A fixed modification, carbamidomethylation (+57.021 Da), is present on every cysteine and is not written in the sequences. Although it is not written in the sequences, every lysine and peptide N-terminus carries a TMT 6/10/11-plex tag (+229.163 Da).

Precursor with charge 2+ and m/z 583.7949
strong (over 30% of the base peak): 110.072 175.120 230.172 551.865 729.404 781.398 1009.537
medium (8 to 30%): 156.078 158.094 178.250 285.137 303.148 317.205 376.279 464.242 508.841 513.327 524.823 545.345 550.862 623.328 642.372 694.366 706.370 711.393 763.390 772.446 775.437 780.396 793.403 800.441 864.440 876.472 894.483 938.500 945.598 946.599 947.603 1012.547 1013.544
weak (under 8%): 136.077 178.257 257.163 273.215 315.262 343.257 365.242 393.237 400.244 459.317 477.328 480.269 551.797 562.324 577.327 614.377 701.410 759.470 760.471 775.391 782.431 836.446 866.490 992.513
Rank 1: SM(ox)IESAHF [moderate]
Neutral mass: 1165.575 Da
What each peak is: 110.072 (imm(H)), 230.172 (tag ion), 285.137 (y2-18), 303.148 (y2), 317.205 (b1), 400.244 (b2-64), 464.242 (b2), 513.327 (b3-64), 551.797 (p-64^2), 577.327 (b3), 642.372 (b4-64), 706.370 (b4), 729.404 (b5-64), 775.391 (b5-18), 793.403 (b5), 800.441 (b6-64), 836.446 (a6), 864.440 (b6)

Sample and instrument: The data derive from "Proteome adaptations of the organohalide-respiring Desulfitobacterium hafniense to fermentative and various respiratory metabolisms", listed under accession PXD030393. In terms of species, the sample is from Desulfitobacterium hafniense DCB-2. Recorded for this sample: strain: DCB-2; material: cells; extract: OFF-Gel peptide fraction; fraction: 05. Protein cleavage by trypsin. The instrument was Orbitrap Fusion Lumos, and the fragmentation method was HCD.